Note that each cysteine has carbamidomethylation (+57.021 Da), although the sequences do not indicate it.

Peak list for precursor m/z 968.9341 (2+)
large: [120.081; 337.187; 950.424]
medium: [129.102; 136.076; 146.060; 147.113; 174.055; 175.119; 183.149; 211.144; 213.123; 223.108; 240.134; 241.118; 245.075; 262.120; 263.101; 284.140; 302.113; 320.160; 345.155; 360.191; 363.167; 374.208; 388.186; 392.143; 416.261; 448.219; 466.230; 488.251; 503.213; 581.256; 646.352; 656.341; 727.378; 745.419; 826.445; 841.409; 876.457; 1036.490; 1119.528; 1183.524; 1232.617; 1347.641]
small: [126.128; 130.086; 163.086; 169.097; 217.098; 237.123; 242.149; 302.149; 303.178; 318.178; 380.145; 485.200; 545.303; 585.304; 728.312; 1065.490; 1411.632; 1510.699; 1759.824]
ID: FNTYDIM[Oxidation]CMVTELQR (0.99)
Modified residues: oxidation on M7; Monoisotopic mass: 1935.8529 Da; Mass error: +0.4 ppm; Bond coverage: 12 of 14; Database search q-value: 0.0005; Residues the ladder does not order: F1-N2, D5-I6
Annotated peaks: 120.08 Imm-F, 136.08 Imm-Y, 175.12 y1, 262.12 b2, 303.18 y2, 345.16 b3-H2O, 363.17 b3, 380.15 int(TYD), 416.26 y3, 545.30 y4, 646.35 y5, 745.42 y6, 876.46 y7, 1036.49 y8, 1119.53 y9-CH4SO, 1183.52 y9, 1232.62 y10-CH4SO, 1347.64 y11-CH4SO, 1411.63 y11, 1510.70 y12-CH4SO

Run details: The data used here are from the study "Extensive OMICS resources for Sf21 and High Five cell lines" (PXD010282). Species in the dataset: Spodoptera frugiperda and Trichoplusia ni. Conditions of this sample: strain: Sf21; material: cells; extract: tryptic peptides, high pH reversed-phase prefractionated; method: MaxQuant Andromeda peak list, HCD FTMS. Proteins were proteolysed with trypsin. Where isotope peaks gave a fragment's charge, it was converted to its singly charged m/z.